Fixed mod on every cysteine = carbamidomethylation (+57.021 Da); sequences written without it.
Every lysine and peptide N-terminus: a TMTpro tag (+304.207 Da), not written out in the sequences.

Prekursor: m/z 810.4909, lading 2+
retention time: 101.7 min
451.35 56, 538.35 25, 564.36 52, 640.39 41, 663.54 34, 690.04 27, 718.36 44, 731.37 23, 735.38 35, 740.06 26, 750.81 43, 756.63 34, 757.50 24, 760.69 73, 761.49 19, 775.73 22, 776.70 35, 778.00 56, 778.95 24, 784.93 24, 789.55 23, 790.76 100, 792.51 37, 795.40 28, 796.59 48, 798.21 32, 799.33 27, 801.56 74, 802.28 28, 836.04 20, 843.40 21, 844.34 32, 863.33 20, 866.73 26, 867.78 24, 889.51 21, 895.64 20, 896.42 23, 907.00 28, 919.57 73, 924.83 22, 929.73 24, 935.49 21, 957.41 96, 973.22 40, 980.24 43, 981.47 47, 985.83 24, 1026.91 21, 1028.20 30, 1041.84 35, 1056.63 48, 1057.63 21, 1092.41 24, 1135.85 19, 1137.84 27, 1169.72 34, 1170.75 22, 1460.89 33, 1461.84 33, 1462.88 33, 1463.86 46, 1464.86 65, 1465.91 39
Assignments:
- 451.35: y1
- 564.36: y2
- 663.54: y3
- 731.37: b3
- 776.70: y4
- 801.56: precursor-H2O(2+)
- 844.34: b4
- 957.41: b5
- 1056.63: b6
- 1057.63: b6 isotope
- 1169.72: b7
- 1170.75: b7 isotope
Proposed sequence: ECHLLVLK
ID confidence: 0.99
Chemical formula: C61[13C]14H128N14[15N]4O18S | Error: -3.3 ppm | Intensity explained: 23% | Backbone bonds with an ion: 5 of 7 | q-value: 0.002 | From protein: CCR4-NOT transcription complex subunit 1 (CNOT1, A5YKK6) | Location: 1686-1693 | Order taken from the database: E1-H3

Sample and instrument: This sample is of Homo sapiens origin. Proteins were subjected to digestion with trypsin. MS2 spectra: CID, acquired on Orbitrap Fusion. Fragment masses are of low resolution, good to about 0.5 m/z.